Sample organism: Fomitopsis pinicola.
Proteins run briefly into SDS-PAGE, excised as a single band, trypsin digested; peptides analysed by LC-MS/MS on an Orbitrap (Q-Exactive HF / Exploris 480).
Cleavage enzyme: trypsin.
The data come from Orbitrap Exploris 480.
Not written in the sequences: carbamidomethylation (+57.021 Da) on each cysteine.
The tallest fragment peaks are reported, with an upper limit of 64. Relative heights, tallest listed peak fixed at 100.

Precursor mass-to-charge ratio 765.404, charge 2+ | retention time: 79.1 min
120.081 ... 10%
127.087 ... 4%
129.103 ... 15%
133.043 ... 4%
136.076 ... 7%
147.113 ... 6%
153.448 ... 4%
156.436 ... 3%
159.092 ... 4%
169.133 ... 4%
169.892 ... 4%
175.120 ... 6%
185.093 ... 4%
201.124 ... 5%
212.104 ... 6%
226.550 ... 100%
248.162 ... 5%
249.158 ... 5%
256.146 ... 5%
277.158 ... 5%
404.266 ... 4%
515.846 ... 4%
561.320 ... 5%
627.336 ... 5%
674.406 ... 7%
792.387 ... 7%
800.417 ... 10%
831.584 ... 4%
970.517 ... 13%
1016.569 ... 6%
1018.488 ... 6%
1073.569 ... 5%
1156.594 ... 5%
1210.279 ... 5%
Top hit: IYPWGIVEVDNPK - 90%
Mods: none; Chemical formula: C73H108N16O20; Bonds covered: 5 of 12; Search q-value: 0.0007; Observed mass: 1528.793 Da
Assignments: 129.103 is y1-18, 136.076 is immonium Y, 147.113 is y1, 159.092 is immonium W, 249.158 is a2, 277.158 is b2, 627.336 is y11^2+, 800.417 is y7, 970.517 is y9, 1156.594 is y10
Apparently also in the isolation window: KIWCFGPETTGPNMLVDVTK/3 at m/z 765.05, with 248.162 is y2, 674.406 is y6, 792.387 is b6, 1018.488 is b8, 1073.569 is y10